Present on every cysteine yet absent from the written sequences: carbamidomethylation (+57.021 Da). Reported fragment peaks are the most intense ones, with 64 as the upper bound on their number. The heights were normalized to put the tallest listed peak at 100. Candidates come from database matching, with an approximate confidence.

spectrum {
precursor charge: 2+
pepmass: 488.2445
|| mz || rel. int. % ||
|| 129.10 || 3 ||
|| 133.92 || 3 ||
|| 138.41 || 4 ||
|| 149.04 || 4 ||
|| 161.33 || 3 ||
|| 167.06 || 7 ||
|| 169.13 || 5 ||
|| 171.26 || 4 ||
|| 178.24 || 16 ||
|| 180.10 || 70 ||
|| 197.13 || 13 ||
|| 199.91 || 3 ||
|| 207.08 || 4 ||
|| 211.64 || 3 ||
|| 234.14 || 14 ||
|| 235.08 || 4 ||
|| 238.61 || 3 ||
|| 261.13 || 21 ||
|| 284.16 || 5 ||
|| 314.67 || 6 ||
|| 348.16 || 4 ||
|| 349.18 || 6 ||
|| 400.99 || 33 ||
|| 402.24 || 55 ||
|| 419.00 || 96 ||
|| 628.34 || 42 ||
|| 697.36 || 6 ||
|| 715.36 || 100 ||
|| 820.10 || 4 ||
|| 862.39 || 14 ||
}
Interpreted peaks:
mz,ion
234.14,y2
402.24,y4
628.34,y6
314.67,y6^2
715.36,y7
862.39,y8
261.13,b2
348.16,b3
129.10,y1-H2O
697.36,y7-H2O
349.18,y7-H2O^2
197.13,b2-CH4SO
284.16,b3-CH4SO
207.08,internal M[Oxidation]S-CO
235.08,internal M[Oxidation]S
Proposed peptide: LM[Oxidation]SPEPASK, probability 99%
Formula: C41H70N10O15S
Theoretical neutral mass: 974.4743 Da
Mass error: +0.2 ppm
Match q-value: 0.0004
Protein's organism: Trichoplusia ni

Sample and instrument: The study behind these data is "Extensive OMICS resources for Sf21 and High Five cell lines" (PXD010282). Species listed for the study: Spodoptera frugiperda and Trichoplusia ni. Experimental condition: strain: High Five; material: cells; extract: tryptic peptides, high pH reversed-phase prefractionated; method: MaxQuant Andromeda peak list, HCD FTMS. The protein sample was treated with trypsin for digestion. Processing: isotope clusters collapsed and converted to charge 1; other peaks left as measured.